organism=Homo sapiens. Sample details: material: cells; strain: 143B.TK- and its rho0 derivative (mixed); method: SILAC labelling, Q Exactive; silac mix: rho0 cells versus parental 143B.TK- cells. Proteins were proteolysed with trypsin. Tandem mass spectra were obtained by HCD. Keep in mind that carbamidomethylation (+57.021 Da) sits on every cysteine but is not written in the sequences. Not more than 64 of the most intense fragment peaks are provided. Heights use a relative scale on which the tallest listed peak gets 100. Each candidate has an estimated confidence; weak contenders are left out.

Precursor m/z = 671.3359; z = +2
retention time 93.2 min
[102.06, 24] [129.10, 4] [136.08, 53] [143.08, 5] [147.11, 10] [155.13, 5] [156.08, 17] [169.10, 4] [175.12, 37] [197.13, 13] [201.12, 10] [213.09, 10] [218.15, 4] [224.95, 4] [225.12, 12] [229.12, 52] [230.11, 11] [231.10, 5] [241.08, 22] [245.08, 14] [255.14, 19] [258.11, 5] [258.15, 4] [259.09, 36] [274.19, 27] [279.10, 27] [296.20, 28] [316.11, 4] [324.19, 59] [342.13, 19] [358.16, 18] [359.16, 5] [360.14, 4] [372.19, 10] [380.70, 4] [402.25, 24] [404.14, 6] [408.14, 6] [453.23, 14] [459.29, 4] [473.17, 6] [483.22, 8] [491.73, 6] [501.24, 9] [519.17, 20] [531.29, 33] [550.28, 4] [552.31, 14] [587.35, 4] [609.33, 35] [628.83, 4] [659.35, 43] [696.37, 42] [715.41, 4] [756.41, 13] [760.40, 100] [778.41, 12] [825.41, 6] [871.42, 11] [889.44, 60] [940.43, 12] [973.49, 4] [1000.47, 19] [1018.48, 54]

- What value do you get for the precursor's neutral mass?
  Using (m/z − 1.00728) × 2, the mass is 1340.657 Da.

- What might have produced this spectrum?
  [-17.0265]-QLVEETQEQVR, near certain, 99%

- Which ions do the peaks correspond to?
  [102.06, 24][Imm-E] [129.10, 4][?] [136.08, 53][?] [143.08, 5][?] [147.11, 10][?] [155.13, 5][?] [156.08, 17][?] [169.10, 4][?] [175.12, 37][y1] [197.13, 13][a2] [201.12, 10][int. VE-CO] [213.09, 10][int. ET-H2O] [218.15, 4][?] [224.95, 4][?] [225.12, 12][b2] [229.12, 52][int. VE] [230.11, 11][int. TQ] [231.10, 5][int. ET] [241.08, 22][int. EE-H2O] [245.08, 14][?] [255.14, 19][?] [258.11, 5][int. QE] [258.15, 4][?] [259.09, 36][int. EE] [274.19, 27][y2] [279.10, 27][?] [296.20, 28][a3] [316.11, 4][?] [324.19, 59][b3] [342.13, 19][int. EET-H2O] [358.16, 18][int. VEE] [359.16, 5][int. ETQ] [360.14, 4][int. EET] [372.19, 10][y6-NH3^2+] [380.70, 4][y6^2+] [402.25, 24][y3] [404.14, 6][?] [408.14, 6][?] [453.23, 14][b4] [459.29, 4][?] [473.17, 6][?] [483.22, 8][?] [491.73, 6][?] [501.24, 9][?] [519.17, 20][?] [531.29, 33][y4] [550.28, 4][y9-H2O^2+] [552.31, 14][?] [587.35, 4][?] [609.33, 35][?] [628.83, 4][?] [659.35, 43][y5] [696.37, 42][?] [715.41, 4][?] [756.41, 13][?] [760.40, 100][y6] [778.41, 12][?] [825.41, 6][?] [871.42, 11][y7-H2O] [889.44, 60][y7] [940.43, 12][b8] [973.49, 4][?] [1000.47, 19][y8-H2O] [1018.48, 54][y8]

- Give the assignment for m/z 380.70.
  m/z 380.70 corresponds to y6^2+, i.e. the last 6 residues (TQEQVR), charge 2+.

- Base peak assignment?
  The annotation at m/z 760.40 is y6, which stands for the last 6 residues (TQEQVR), charge 1+.